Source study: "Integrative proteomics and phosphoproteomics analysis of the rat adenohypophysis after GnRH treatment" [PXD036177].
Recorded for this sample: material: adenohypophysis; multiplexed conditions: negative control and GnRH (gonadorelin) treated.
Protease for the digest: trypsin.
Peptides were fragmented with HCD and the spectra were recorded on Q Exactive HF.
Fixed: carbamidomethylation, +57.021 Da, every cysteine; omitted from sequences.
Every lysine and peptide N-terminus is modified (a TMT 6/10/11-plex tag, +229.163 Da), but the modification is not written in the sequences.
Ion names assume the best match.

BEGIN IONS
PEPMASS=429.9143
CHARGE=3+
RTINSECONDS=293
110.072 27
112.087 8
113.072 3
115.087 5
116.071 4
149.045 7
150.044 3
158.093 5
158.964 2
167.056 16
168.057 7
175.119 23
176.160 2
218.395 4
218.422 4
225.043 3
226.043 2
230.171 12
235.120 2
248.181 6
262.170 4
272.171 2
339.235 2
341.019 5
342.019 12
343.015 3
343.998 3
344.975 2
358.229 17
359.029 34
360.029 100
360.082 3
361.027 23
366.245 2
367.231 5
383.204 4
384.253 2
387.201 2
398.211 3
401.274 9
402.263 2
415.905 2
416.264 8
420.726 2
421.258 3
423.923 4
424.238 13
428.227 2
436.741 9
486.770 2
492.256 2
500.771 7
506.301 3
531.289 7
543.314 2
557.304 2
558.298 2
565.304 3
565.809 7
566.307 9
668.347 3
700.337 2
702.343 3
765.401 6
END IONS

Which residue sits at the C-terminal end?
That is arginine (R).

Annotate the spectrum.
imm(H) (110.072) | imm(R-NH3) (112.087) | y1-NH3 (158.093) | y1 (175.119) | tag ion (230.171) | b2++ (262.170) | a1 (339.235) | b1 (367.231) | y6++ (383.204) | y3 (416.264) | p-NH3+++ (424.238) | b5-NH3++ (428.227) | b5++ (436.741) | b6-NH3++ (492.256) | b6++ (500.771) | b2-NH3 (506.301) | y4 (531.289) | b7++ (557.304) | y5 (668.347) | y6 (765.401)

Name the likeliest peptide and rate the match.
  HRPHDQLR (99%)

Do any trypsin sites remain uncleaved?
Missed cleavages: none.

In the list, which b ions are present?
b1, b2, b5, b6 and b7.

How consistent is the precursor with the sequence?
That is an error of +4.0 ppm, since the calculated m/z is 429.9126.